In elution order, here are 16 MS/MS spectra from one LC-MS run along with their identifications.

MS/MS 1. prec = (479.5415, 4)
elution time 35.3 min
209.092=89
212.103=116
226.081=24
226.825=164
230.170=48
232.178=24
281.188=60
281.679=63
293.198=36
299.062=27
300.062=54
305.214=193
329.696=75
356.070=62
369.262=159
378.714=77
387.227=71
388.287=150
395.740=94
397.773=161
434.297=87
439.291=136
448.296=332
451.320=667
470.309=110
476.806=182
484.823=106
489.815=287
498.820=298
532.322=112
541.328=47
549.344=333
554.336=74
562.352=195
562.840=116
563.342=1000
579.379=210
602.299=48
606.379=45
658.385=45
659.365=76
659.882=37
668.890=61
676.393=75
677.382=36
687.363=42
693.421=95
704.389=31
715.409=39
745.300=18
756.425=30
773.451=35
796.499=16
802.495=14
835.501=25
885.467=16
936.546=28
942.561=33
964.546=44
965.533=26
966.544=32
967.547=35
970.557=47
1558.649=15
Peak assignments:
mz,ion
451.320,y1
579.379,y2
693.421,y3
395.740,y4^2+
369.262,b1^2+
397.773,b2^2+
448.296,b3^2+
498.820,b4^2+
563.342,b5^2+
668.890,b7^2+
434.297,y1-NH3
562.352,y2-NH3
281.679,y2-NH3^2+
676.393,y3-NH3
773.451,y4-NH3
387.227,y4-NH3^2+
439.291,b3-H2O^2+
489.815,b4-H2O^2+
554.336,b5-H2O^2+
659.882,b7-H2O^2+
212.103,int. PN
305.214,whole tag
Top candidate: (tmtpro)-K(tmtpro)GTTEPNQK(tmtpro) [0.99]
PTMs: a TMTpro tag on the N-terminus, a TMTpro tag on K1 and a TMTpro tag on K9
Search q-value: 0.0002

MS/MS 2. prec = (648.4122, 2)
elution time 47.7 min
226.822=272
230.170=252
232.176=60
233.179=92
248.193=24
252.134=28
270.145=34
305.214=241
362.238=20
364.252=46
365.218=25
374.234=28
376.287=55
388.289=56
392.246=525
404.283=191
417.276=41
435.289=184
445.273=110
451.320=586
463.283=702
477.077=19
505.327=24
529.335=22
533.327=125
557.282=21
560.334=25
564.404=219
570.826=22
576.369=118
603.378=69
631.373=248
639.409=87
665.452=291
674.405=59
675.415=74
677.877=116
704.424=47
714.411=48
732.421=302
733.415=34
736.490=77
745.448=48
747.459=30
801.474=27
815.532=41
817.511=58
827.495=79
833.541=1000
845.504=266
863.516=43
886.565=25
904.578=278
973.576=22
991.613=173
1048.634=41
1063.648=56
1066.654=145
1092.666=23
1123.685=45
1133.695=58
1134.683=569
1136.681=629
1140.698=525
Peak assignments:
mz,ion
451.320,y1
564.404,y2
665.452,y3
736.490,y4
833.541,y5
417.276,y5^2+
904.578,y6
392.246,b1
463.283,b2
560.334,b3
631.373,b4
732.421,b5
845.504,b6
815.532,y5-H2O
886.565,y6-H2O
445.273,b2-H2O
714.411,b5-H2O
827.495,b6-H2O
364.252,a1
435.289,a2
603.378,a4
704.424,a5
817.511,a6
639.409,precursor-H2O^2+
252.134,int. PAT-H2O
270.145,int. PAT
305.214,whole tag
Top candidate: (tmtpro)-SAPATLK(tmtpro) [0.99]
PTMs: a TMTpro tag on the N-terminus and a TMTpro tag on K7
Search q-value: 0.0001

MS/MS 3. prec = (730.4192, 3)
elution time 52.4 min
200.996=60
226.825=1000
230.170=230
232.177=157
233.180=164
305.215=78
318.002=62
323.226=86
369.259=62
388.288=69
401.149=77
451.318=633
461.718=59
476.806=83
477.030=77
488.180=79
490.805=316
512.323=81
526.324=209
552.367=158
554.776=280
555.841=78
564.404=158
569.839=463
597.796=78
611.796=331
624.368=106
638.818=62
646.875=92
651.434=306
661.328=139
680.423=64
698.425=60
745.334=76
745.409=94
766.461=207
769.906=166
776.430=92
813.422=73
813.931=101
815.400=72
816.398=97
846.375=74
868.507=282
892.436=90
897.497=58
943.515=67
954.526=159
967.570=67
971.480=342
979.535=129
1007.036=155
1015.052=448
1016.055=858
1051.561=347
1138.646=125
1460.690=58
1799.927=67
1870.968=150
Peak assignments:
mz,ion
451.318,y1
564.404,y2
651.434,y3
766.461,y4
897.497,y5
954.526,y6
1051.561,y7
369.259,b1^2+
490.805,b3^2+
526.324,b4^2+
569.839,b5^2+
646.875,b7^2+
769.906,b9^2+
813.422,b10^2+
661.328,y10-NH3^2+
401.149,int. PGMD
488.180,int. PGMDS
305.215,whole tag
Top candidate: (tmtpro)-K(tmtpro)NEASPGMDSLK(tmtpro) [0.99]
PTMs: a TMTpro tag on the N-terminus, a TMTpro tag on K1 and a TMTpro tag on K12
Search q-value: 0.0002

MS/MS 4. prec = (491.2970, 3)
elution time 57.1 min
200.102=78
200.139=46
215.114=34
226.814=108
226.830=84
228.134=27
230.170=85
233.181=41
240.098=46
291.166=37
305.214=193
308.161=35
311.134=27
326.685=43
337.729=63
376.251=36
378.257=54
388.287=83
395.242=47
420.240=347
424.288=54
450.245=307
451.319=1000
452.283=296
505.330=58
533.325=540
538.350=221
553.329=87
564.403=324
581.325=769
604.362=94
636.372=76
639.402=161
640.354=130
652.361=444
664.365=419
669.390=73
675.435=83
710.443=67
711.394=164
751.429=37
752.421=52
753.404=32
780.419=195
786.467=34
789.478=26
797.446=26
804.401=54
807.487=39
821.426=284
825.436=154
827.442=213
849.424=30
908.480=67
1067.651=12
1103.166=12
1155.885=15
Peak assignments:
mz,ion
451.319,y1
564.403,y2
452.283,b1
581.325,b2
652.361,b3
780.419,b4
908.480,b5
675.435,y3-NH3
424.288,a1
553.329,a2
752.421,a4
200.102,int. AQ
305.214,whole tag
Top candidate: (tmtpro)-FEAQQIK(tmtpro) [0.99]
PTMs: a TMTpro tag on the N-terminus and a TMTpro tag on K7
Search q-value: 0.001

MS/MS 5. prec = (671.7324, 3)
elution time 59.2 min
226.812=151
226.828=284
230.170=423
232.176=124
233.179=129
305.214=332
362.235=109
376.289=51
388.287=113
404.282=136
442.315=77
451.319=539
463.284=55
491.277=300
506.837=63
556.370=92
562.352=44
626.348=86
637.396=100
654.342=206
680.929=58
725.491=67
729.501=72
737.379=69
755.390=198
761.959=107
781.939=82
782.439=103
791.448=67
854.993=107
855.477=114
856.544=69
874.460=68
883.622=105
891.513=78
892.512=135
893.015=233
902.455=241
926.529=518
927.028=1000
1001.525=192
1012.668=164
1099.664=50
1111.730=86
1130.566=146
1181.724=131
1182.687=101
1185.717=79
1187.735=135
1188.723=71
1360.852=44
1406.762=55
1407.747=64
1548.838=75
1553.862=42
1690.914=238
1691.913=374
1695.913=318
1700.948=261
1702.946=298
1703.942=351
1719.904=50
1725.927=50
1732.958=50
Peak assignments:
mz,ion
451.319,y1
883.622,y2
442.315,y2^2+
1012.668,y3
506.837,y3^2+
1111.730,y4
556.370,y4^2+
761.959,y7^2+
362.235,b1
491.277,b2
654.342,b3
755.390,b4
902.455,b5
1001.525,b6
1130.566,b7
781.939,b8^2+
737.379,b4-H2O
463.284,a2
626.348,a3
874.460,a5
305.214,whole tag
782.439,b8^2+ iso1
Top candidate: (tmtpro)-GEYTFVEK(tmtpro)K(tmtpro) [0.99]
PTMs: a TMTpro tag on the N-terminus, a TMTpro tag on K8 and a TMTpro tag on K9
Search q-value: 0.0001

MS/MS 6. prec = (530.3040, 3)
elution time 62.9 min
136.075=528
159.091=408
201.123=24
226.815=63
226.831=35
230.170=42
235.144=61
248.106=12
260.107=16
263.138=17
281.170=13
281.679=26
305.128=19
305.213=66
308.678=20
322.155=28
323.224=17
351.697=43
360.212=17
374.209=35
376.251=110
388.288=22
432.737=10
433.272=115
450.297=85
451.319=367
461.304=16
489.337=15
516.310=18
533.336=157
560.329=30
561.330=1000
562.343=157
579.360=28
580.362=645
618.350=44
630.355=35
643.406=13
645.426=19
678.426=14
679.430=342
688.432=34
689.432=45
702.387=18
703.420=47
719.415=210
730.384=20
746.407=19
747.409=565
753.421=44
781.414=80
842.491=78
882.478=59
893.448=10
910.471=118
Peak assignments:
mz,ion
451.319,y1
580.362,y2
679.430,y3
842.491,y4
376.251,b1
433.272,b2
561.330,b3
747.409,b4
910.471,b5
281.679,y2-H2O^2+
730.384,b4-NH3
893.448,b5-NH3
533.336,a3
719.415,a4
882.478,a5
235.144,int. YV-CO
263.138,int. YV
136.075,Imm-Y
159.091,Imm-W
305.213,whole tag
Top candidate: (tmtpro)-AGQWYVEK(tmtpro) [0.99]
PTMs: a TMTpro tag on the N-terminus and a TMTpro tag on K8
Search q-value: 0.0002

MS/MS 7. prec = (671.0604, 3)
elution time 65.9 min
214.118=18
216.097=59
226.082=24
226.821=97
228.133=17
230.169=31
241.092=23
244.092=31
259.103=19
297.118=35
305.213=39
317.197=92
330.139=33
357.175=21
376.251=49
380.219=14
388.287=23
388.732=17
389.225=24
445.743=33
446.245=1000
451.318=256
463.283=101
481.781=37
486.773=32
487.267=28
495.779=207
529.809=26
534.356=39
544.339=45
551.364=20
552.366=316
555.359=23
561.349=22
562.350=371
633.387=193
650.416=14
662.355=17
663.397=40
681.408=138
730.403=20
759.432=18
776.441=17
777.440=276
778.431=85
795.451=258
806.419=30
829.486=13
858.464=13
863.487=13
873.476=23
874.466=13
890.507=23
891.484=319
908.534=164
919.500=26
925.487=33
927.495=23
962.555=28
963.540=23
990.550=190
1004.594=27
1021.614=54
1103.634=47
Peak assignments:
mz,ion
451.318,y1
552.366,y2
681.408,y3
795.451,y4
908.534,y5
1021.614,y6
376.251,b1
463.283,b2
562.350,b3
777.440,b5
891.484,b6
990.550,b7
1103.634,b8
663.397,y3-H2O
778.431,y4-NH3
389.225,y4-H2O^2+
1004.594,y6-NH3
544.339,b3-H2O
759.432,b5-H2O
873.476,b6-H2O
534.356,a3
863.487,a6
962.555,a7
214.118,int. NV
216.097,int. SQ
226.082,int. NE-H2O
228.133,int. LN
244.092,int. NE
330.139,int. SQN
357.175,int. LNE
305.213,whole tag
Top candidate: (tmtpro)-ASVSQNVILNETK(tmtpro) [0.99]
PTMs: a TMTpro tag on the N-terminus and a TMTpro tag on K13
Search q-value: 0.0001

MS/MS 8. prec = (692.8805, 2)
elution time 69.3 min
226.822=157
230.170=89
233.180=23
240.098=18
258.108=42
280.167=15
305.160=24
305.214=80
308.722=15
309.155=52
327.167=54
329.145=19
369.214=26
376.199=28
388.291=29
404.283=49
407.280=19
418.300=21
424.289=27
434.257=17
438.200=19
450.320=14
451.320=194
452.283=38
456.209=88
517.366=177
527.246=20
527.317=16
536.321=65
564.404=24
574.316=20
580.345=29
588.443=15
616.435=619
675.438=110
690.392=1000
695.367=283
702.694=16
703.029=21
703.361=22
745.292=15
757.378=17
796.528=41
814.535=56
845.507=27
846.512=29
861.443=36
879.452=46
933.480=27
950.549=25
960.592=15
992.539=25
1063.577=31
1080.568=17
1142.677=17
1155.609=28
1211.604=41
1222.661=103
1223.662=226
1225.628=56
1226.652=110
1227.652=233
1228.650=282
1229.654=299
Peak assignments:
mz,ion
690.392,y6
933.480,y8
452.283,b1
580.345,b2
695.367,b3
879.452,b5
992.539,b6
1063.577,b7
305.160,y2-NH3
376.199,y3-NH3
861.443,b5-H2O
424.289,a1
369.214,int. PSLA
305.214,whole tag
Top candidate: (tmtpro)-FQDPSLAFR [0.99]
PTMs: a TMTpro tag on the N-terminus
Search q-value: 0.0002

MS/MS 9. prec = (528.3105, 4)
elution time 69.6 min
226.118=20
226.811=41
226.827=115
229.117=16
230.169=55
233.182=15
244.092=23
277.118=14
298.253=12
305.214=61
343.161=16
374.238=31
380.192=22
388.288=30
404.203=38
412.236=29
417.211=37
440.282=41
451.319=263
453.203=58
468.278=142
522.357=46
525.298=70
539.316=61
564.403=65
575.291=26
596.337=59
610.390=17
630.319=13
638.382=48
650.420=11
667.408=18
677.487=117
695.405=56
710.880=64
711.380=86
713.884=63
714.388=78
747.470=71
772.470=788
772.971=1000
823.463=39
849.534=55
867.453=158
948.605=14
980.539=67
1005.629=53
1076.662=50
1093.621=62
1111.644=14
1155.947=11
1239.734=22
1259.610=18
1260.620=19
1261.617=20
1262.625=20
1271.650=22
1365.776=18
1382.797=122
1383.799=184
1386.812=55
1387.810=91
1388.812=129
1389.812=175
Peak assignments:
mz,ion
451.319,y1
522.357,y2
650.420,y3
747.470,y4
374.238,y4^2+
468.278,b1
525.298,b2
638.382,b3
823.463,b5
440.282,a1
610.390,a3
305.214,whole tag
Top candidate: (tmtpro)-YGIQGVVENVPQAK(tmtpro) [0.90]
PTMs: a TMTpro tag on the N-terminus and a TMTpro tag on K14
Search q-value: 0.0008

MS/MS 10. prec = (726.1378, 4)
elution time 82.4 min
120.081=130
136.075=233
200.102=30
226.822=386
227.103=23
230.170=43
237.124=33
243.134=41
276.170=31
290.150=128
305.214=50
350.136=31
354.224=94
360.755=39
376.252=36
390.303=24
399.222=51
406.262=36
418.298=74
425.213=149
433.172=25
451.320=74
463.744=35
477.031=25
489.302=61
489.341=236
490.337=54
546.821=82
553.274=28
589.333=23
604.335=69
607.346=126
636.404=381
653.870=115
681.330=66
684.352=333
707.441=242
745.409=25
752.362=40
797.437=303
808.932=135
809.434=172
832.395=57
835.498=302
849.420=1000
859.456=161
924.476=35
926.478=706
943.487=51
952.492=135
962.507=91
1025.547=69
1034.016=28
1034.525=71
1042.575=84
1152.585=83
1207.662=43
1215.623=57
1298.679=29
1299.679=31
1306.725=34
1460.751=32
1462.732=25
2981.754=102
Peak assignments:
mz,ion
360.755,y3^2+
489.302,y5^2+
546.821,y6^2+
1207.662,y7
604.335,y7^2+
1306.725,y8
653.870,y8^2+
808.932,y10^2+
859.456,y11^2+
952.492,y13^2+
1034.016,y14^2+
418.298,b1
489.341,b2
636.404,b3
707.441,b4
835.498,b5
943.487,y13-H2O^2+
390.303,a1
290.150,int. AFA
350.136,int. YGE
120.081,Imm-F
136.075,Imm-Y
305.214,whole tag
809.434,y10^2+ iso1
Top candidate: (tmtpro)-LAFAQYGETYFVDDQEIK(tmtpro)R [0.99]
PTMs: a TMTpro tag on the N-terminus and a TMTpro tag on K18
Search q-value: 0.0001

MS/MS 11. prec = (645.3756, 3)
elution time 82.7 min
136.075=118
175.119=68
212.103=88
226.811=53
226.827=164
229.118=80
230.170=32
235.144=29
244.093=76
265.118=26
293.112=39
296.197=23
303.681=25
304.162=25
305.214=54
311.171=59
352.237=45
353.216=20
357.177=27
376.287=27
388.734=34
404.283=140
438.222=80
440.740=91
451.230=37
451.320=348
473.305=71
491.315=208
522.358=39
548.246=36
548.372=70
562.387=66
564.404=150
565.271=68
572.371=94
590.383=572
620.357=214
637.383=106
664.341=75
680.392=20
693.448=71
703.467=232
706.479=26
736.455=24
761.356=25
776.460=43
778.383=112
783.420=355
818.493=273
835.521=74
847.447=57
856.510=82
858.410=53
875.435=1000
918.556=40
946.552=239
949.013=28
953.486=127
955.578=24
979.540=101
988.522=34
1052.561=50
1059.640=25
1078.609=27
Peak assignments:
mz,ion
451.320,y1
564.404,y2
693.448,y3
856.510,y4
955.578,y5
620.357,b3
783.420,b4
979.540,b6
1078.609,b7
296.197,int. PVV
136.075,Imm-Y
305.214,whole tag
Top candidate: (tmtpro)-SLDYPVVYELK(tmtpro) [0.99]
PTMs: a TMTpro tag on the N-terminus and a TMTpro tag on K11
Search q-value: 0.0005
Likely also present: (tmtpro)-VSVLDQIPNVNFER (3+, m/z 645.36): y1 175.119, y2 304.162, y3 451.230, b2 491.315, y4 565.271, b3 590.383, y5 664.341, b4 703.467, y6 778.383, b5 818.493, y7 875.435, b6 946.552, y8 988.522, b7 1059.640

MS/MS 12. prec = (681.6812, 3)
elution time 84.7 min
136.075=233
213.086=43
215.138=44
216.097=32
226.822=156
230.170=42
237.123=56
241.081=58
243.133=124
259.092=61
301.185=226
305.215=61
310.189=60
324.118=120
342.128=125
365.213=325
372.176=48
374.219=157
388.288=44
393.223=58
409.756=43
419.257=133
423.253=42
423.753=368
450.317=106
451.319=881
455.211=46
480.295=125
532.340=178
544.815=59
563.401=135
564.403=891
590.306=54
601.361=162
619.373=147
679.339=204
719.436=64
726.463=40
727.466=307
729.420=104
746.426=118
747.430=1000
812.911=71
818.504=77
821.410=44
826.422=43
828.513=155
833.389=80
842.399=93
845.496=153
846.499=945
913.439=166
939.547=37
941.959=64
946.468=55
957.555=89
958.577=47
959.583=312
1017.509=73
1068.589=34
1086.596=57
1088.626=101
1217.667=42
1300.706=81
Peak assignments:
mz,ion
590.306,y5
833.389,y7
946.468,y8
1017.509,y9
679.339,b4
842.399,b5
913.439,b6
136.075,Imm-Y
305.215,whole tag
Top candidate: (tmtpro)-AMGDYAIALNEWAASR [0.90]
PTMs: a TMTpro tag on the N-terminus
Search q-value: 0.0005

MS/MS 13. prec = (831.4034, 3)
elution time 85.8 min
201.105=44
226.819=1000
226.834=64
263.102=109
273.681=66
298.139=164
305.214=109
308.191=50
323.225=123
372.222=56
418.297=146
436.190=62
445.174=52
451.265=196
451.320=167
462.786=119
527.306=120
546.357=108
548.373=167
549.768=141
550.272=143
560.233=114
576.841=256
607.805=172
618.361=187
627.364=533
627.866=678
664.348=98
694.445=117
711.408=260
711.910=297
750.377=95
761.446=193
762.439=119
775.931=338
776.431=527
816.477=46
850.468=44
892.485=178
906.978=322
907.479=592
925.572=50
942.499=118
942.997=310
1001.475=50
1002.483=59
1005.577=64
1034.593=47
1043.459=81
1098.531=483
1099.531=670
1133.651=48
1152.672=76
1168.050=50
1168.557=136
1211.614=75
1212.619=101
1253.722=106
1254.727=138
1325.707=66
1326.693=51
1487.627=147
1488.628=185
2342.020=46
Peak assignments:
mz,ion
1043.459,y9
1487.627,y13
418.297,b1
546.357,b2
761.446,b4
892.485,b5
1005.577,b6
305.214,whole tag
1488.628,y13 iso1
Top candidate: (tmtpro)-IQSQMIPMTDAATFEMMSR [0.90]
PTMs: a TMTpro tag on the N-terminus
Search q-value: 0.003

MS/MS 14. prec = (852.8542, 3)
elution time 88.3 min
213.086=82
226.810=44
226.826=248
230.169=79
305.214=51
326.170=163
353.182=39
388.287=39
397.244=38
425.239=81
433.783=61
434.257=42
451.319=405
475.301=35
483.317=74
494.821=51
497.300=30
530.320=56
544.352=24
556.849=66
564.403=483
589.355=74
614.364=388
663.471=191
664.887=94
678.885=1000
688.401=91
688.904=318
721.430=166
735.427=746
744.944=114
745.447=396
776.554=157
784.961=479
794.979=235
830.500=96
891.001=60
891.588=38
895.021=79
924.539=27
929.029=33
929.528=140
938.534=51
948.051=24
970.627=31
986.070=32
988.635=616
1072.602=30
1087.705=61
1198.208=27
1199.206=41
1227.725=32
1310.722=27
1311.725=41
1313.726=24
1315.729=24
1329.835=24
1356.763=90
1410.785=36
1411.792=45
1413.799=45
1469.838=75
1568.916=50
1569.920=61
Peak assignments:
mz,ion
451.319,y1
564.403,y2
663.471,y3
776.554,y4
891.588,y5
988.635,y6
494.821,y6^2+
1087.705,y7
544.352,y7^2+
1329.835,y9
434.257,b1
433.783,b2^2+
483.317,b3^2+
556.849,b4^2+
1227.725,b5
614.364,b5^2+
1356.763,b6
678.885,b6^2+
1469.838,b7
735.427,b7^2+
1568.916,b8
784.961,b8^2+
891.001,b10^2+
970.627,y6-H2O
938.534,b11-H2O^2+
213.086,int. PD
326.170,int. PDL
425.239,int. IVPD
305.214,whole tag
1569.920,b8 iso1
Top candidate: (tmtpro)-EK(tmtpro)VFDEIVPDLVLK(tmtpro) [0.99]
PTMs: a TMTpro tag on the N-terminus, a TMTpro tag on K2 and a TMTpro tag on K14
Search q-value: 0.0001

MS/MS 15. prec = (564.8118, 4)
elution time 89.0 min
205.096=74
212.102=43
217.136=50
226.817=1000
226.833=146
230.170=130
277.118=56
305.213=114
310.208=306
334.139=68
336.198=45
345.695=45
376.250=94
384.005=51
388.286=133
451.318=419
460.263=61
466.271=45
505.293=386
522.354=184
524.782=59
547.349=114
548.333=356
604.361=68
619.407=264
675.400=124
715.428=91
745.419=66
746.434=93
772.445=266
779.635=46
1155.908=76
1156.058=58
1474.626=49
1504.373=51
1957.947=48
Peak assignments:
mz,ion
451.318,y1
522.354,y2
619.407,y3
310.208,y3^2+
376.250,b1
505.293,b2
715.428,b4
772.445,b5
334.139,int. GFE
305.213,whole tag
Top candidate: (tmtpro)-AEPLGFEMIVMDPAK(tmtpro) [0.99]
PTMs: a TMTpro tag on the N-terminus and a TMTpro tag on K15
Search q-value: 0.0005

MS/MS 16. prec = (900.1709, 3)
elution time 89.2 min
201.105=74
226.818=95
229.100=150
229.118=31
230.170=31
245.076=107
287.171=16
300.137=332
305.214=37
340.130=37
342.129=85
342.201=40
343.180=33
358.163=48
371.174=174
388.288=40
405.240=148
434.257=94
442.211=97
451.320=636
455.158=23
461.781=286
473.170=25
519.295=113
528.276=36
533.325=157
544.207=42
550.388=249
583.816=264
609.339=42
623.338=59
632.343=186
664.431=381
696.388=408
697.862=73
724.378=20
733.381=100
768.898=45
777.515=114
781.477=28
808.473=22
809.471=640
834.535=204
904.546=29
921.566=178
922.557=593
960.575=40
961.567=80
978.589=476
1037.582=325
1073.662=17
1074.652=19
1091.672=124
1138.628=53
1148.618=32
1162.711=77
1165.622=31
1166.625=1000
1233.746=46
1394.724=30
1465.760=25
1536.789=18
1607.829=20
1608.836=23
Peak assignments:
mz,ion
451.320,y1
550.388,y2
664.431,y3
777.515,y4
834.535,y5
921.566,y6
978.589,y7
1091.672,y8
1162.711,y9
1233.746,y10
434.257,b1
533.325,b2
696.388,b3
809.471,b4
922.557,b5
1037.582,b6
1166.625,b7
1394.724,b9
1465.760,b10
1536.789,b11
1607.829,b12
960.575,y7-H2O
961.567,y7-NH3
1073.662,y8-H2O
1074.652,y8-NH3
904.546,b5-H2O
1148.618,b7-H2O
781.477,a4
1138.628,a7
201.105,int. PM-CO
229.100,int. PM
229.118,int. ID
245.076,int. DE
300.137,int. PMA
342.129,int. DEP
342.201,int. LID
358.163,int. IDE
371.174,int. PMAA
442.211,int. PMAAA
473.170,int. DEPM
305.214,whole tag
1608.836,b12 iso1
Top candidate: (tmtpro)-EVYLIDEPMAAAIGSGLNVK(tmtpro) [0.99]
PTMs: a TMTpro tag on the N-terminus and a TMTpro tag on K20
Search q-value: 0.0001

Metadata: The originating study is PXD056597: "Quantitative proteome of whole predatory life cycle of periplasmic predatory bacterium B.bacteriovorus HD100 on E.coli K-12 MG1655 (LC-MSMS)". This sample is of Bdellovibrio bacteriovorus HD100 origin. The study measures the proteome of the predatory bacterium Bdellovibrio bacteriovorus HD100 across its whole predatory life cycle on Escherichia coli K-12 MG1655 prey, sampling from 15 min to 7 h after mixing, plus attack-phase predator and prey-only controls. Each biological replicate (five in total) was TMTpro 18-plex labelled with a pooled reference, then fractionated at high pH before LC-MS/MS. Experimental condition: strain: HD100 and K-12 MG1655; material: cell pellet; genotype: wild type; medium: Ca/HEPES buffer. Enzyme used for proteolysis: trypsin. MS instrument: Orbitrap Fusion Lumos.